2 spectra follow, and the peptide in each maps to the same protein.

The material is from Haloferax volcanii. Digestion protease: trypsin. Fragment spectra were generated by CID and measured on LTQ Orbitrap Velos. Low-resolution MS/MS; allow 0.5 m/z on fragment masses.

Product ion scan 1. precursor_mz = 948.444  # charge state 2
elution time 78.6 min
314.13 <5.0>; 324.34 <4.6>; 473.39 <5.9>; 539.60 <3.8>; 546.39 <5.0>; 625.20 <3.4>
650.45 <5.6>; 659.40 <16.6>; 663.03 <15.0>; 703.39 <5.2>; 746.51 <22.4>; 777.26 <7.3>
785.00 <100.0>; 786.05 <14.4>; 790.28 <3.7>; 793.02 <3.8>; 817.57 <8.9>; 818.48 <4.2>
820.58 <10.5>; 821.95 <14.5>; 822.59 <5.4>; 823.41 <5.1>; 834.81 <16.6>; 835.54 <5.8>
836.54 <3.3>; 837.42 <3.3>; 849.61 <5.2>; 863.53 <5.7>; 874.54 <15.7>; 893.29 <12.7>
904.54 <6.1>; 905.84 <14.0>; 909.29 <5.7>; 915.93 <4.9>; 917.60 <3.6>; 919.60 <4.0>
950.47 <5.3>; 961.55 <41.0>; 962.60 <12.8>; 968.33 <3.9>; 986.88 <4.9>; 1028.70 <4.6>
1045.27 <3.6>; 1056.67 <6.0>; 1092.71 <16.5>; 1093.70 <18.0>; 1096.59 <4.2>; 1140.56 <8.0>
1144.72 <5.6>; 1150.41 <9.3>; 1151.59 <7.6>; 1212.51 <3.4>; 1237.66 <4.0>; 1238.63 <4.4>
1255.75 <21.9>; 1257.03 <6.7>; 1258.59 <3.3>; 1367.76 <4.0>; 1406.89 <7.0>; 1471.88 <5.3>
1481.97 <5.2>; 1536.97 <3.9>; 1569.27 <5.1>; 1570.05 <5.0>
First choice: IDVPSEYMGSASGEIQGR [0.99]
Interpreted peaks: y4 473.39, y6 659.40, y7 746.51, y15(2+) 785.00, y8 817.57, y8 13C 818.48, y16(2+) 834.81, y9 904.54, b8-H2O 917.60, y10 961.55, y10 13C 962.60, y11 1092.71, b11 1150.41, b11 13C 1151.59, y12-NH3 1238.63, y12 1255.75, y13-NH3 1367.76, y14 1471.88, b15 1536.97

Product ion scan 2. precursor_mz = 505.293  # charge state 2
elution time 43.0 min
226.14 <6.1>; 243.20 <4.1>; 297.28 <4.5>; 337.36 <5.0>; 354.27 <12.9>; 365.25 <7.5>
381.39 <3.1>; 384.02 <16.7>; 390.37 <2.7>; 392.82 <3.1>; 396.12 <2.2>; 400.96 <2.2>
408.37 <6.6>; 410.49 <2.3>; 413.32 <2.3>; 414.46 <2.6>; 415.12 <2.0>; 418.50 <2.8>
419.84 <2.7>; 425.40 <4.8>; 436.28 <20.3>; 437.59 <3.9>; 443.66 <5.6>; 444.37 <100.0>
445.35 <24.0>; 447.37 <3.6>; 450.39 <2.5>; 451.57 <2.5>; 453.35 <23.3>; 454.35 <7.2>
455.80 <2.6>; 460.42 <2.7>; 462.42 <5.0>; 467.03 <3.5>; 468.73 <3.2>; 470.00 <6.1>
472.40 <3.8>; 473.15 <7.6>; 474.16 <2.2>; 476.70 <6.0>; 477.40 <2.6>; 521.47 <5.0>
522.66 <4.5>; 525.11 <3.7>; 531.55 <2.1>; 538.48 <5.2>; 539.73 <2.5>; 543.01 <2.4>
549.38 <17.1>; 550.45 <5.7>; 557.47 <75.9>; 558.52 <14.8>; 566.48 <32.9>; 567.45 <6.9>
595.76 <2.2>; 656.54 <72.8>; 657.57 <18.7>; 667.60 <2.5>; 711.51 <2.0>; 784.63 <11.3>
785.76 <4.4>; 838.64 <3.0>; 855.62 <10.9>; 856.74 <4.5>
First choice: GPAQVIPATR [0.99]
Interpreted peaks: b3 226.14, b4 354.27, y7-H2O(2+) 384.02, a5 425.40, b5-NH3 436.28, y4 444.37, y4 13C 445.35, b5 453.35, b5 13C 454.35, a6 538.48, b6-NH3 549.38, b6-NH3 13C 550.45, y5 557.47, y5 13C 558.52, b6 566.48, b6 13C 567.45, y6 656.54, y6 13C 657.57, y7 784.63, y7 13C 785.76, y8 855.62, y8 13C 856.74

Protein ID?
Elongation factor 2 (fusA, A0A558GC71).

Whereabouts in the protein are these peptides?
GPAQVIPATR (597-606), IDVPSEYMGSASGEIQGR (629-646).

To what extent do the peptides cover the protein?
28 of 727 amino acid residues (4%).